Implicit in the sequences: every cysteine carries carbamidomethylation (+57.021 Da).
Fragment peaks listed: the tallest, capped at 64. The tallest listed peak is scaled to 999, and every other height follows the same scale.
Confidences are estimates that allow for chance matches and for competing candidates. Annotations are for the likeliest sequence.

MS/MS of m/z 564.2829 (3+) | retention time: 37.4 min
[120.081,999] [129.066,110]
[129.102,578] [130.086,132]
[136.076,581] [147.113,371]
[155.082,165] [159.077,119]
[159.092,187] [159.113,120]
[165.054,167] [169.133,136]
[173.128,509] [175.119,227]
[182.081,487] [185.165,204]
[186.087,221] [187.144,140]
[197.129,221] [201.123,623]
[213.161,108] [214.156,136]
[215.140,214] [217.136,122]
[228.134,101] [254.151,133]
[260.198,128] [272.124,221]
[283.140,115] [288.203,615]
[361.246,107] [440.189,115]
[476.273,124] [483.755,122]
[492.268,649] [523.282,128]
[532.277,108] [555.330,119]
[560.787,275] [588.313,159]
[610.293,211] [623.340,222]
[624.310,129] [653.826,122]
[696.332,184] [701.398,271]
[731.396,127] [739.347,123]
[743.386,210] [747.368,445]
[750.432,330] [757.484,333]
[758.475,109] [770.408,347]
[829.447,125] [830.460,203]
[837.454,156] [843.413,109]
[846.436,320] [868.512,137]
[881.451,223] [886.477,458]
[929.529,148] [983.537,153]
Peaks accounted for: y1 175.119 | y2 288.203 | y6 750.432 | y7 837.454 | y8 2+ 483.755 | y9 2+ 532.277 | y10 2+ 560.787 | y12 2+ 653.826 | b3 272.124 | y9-H2O 2+ 523.282 | b7-H2O 610.293
Assignment: GDVIADGPESPHDILR
Assignment confidence: 99%
Share of listed intensity explained: 16% | Backbone bonds with an ion: 9 of 15 | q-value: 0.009 | Order not shown by the fragments: G1-V3, A5-D6, P11-I14

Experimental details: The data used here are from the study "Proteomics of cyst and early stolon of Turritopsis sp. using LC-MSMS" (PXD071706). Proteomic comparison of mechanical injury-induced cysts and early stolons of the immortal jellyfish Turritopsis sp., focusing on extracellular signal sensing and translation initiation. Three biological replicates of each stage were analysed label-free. Sample conditions: organism: Turritopsis sp; material: early stolon; treatment: mechanical injury. Digested with trypsin. Instrument used: LTQ Orbitrap. Fragmentation used: HCD.